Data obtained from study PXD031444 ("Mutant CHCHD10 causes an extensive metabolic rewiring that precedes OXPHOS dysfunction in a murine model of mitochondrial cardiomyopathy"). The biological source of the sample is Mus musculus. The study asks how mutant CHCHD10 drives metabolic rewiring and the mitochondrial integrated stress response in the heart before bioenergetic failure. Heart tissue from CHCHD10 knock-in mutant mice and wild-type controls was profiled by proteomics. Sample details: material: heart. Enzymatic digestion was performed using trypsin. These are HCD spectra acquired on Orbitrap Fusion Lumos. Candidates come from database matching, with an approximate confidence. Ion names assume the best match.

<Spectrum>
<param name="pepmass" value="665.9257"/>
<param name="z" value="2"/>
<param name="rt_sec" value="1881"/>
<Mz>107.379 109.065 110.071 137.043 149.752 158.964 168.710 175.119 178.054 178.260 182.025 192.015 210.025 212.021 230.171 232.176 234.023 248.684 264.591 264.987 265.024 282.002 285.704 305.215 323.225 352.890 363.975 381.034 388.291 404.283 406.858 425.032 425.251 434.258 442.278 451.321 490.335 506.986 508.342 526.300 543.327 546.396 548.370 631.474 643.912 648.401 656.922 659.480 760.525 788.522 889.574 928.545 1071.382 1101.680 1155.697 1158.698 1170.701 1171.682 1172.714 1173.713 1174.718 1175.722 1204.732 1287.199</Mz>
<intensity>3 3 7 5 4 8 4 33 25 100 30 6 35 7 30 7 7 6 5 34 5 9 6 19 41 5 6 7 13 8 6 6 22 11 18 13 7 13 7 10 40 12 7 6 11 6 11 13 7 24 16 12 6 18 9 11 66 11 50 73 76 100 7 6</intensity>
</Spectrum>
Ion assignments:
543.327	y5
175.119	y1
788.522	b4
425.251	y4-17
305.215	intact tag
442.278	y4
889.574	b5
659.480	b3
546.396	b2
656.922	prec-18(2+)
526.300	y5-17
760.525	a4
Best match: K[TMTpro]IIETPGIR
Chance of being right: 75%